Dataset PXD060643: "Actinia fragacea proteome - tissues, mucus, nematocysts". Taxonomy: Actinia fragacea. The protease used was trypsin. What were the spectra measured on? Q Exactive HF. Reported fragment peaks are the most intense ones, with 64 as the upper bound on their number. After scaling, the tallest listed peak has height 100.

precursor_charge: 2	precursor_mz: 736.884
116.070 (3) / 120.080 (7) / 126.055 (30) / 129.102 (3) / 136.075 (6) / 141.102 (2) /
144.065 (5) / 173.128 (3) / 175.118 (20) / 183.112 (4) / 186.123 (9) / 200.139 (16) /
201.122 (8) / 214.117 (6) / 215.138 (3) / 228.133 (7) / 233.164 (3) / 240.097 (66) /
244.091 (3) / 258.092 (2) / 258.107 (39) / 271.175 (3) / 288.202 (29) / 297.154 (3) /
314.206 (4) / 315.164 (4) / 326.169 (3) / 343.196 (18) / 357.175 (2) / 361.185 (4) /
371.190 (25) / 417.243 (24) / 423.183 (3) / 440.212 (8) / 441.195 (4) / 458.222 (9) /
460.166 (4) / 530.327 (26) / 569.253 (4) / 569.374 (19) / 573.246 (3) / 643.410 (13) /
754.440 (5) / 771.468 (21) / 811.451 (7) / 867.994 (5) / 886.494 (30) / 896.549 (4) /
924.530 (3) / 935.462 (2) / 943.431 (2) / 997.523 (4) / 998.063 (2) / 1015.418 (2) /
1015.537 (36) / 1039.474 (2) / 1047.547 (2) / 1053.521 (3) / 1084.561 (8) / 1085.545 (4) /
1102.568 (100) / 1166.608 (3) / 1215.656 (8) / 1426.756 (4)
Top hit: [+42.0106]-TNLSEDQILELR (prob. 99%)
Modifications: acetylation on the N-terminus | Elemental formula: C62H105N17O24 | Share of listed intensity explained: 79% | Backbone bonds with an ion: 11 of 11 | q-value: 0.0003 | Observed mass: 1471.753 Da | Stretches of unproven order: none
Fragment ions: 1102.568 (y9) | 240.097 (b2-H2O) | 258.107 (b2) | 1015.537 (y8) | 886.494 (y7) | 288.202 (y2) | 530.327 (y4) | 371.190 (b3) | 417.243 (y3) | 771.468 (y6) | 175.118 (y1) | 343.196 (a3) | 200.139 (NL-CO internal) | 643.410 (y5) | 458.222 (b4) | 1084.561 (y9-H2O) | 1215.656 (y10) | 201.122 (LS internal) | 440.212 (b4-H2O) | 228.133 (NL internal) | 144.065 (b1) | 754.440 (y6-NH3) | 569.253 (b5-H2O) | 1085.545 (y9-NH3) | 315.164 (NLS internal) | 460.166 (SEDQ internal) | 997.523 (y8-H2O) | 441.195 (b4-NH3) | 183.112 (LS-H2O internal) | 173.128 (LS-CO internal) | 271.175 (y2-NH3) | 297.154 (NLS-H2O internal) | 244.091 (DQ internal) | 116.070 (a1) | 943.431 (b8) | 357.175 (DQI internal)